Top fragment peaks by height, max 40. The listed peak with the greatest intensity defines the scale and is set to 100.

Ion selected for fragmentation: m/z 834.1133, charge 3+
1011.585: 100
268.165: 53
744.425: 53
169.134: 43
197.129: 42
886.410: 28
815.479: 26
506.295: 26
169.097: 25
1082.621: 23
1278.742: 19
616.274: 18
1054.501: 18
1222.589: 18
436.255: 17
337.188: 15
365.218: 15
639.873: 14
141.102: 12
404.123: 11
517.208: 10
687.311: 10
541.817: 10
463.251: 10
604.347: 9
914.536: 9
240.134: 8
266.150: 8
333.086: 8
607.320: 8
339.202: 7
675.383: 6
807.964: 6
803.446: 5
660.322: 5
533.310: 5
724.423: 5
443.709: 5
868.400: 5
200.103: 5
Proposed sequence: C[Carbamidomethyl]DGALVAQAPAPAPVAPVAPAITSQK
How sure: confident, 99%
Next best: n/a
Theoretical neutral mass: 2499.3155 Da
Cleavages seen: 13 of 25
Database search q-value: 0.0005
Protein: OmpA family protein (C7S16_1638, A0AAW9CX88)
Organism: Burkholderia thailandensis
Neutral mass: 2499.318 Da
Stretches of unproven order: C1-G3, Q8-A9, P10-A11, P12-A13, P14-V15, V18-A19, P20-I22, T23-K26
Peak annotations: y4 = 463.251, y7 = 744.425, y9 = 914.536, y10 = 1011.585, y10(2+) = 506.295, y11 = 1082.621, y11(2+) = 541.817, y13 = 1278.742, y13(2+) = 639.873, y17(2+) = 807.964, b3 = 333.086, b4 = 404.123, b5 = 517.208, b6 = 616.274, b7 = 687.311, b9 = 886.410, b11 = 1054.501, b13 = 1222.589, b9-H2O = 868.400, internal-AP-CO = 141.102, internal-AP = 169.097, internal-PV-CO = 169.134, internal-PV = 197.129, internal-AQ = 200.103, internal-APA = 240.134, internal-PAP = 266.150, internal-APV = 268.165, internal-APAP = 337.188, internal-APVA = 339.202, internal-PAPV = 365.218, internal-PAPVA = 436.255, internal-PAPAPV = 533.310

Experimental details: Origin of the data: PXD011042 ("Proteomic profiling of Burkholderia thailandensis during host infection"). Species listed for the study: Homo sapiens and Burkholderia thailandensis. Sample conditions: extract: total lysate (input); fraction: gel band 9. The peptides come from proteins digested with trypsin. Instrument = Q Exactive.